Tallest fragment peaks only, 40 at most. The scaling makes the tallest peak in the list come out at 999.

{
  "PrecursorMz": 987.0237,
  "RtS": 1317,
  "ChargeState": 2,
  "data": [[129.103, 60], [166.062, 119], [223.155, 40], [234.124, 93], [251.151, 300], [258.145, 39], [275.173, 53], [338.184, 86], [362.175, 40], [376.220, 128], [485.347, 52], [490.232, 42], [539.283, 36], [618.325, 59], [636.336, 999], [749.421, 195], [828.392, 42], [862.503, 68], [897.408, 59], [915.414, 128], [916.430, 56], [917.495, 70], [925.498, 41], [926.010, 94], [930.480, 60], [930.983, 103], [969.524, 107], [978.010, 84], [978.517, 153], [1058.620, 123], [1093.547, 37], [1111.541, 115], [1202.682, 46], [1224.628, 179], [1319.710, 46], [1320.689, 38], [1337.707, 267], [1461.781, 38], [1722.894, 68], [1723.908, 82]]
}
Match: IHSSSGTTGSPVIIPYTQK
How sure: firm, 99%
Lower-ranked matches: none
PTMs: none
Elemental formula: C87H141N23O29
Precursor error: +3.2 ppm
Bonds covered: 12 of 18
Protein match: Coenzyme F390 synthetase (MMP0314, Q6M0F7)
Location: 91-109
Assigned peaks:
m/z 275.17: y2 +QK
m/z 376.22: y3 +T
m/z 539.28: y4 +Y
m/z 636.34: y5 +P
m/z 749.42: y6 +I
m/z 862.50: y7 +I
m/z 1058.62: y9 +PV
m/z 1202.68: y11 +GS
m/z 1722.89: y17
m/z 930.48: y18^2 +H
m/z 251.15: b2 +IH
m/z 338.18: b3 +S
m/z 828.39: b9
m/z 915.41: b10 +S
m/z 1111.54: b12 +PV
m/z 1224.63: b13 +I
m/z 1337.71: b14 +I
m/z 129.10: y1-H2O
m/z 258.15: y2-NH3
m/z 618.33: y5-H2O
m/z 897.41: b10-H2O
m/z 1319.71: b14-H2O
m/z 223.16: a2
m/z 978.01: precursor-H2O^2
m/z 978.52: precursor-NH3^2
m/z 490.23: int PYTQ
m/z 930.98: y18^2 iso1
m/z 1723.91: y17 iso1

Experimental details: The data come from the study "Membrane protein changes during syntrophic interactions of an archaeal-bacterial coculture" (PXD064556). Species in the dataset: Nitratidesulfovibrio vulgaris str. Hildenborough and Methanococcus maripaludis S2. Conditions of this sample: treatment: monoculture; material: whole cells; medium: CCMA medium, anaerobic, 37 °C; time: stationary phase. The sample was digested using trypsin. Fragmentation: HCD; instrument: Orbitrap Exploris 480.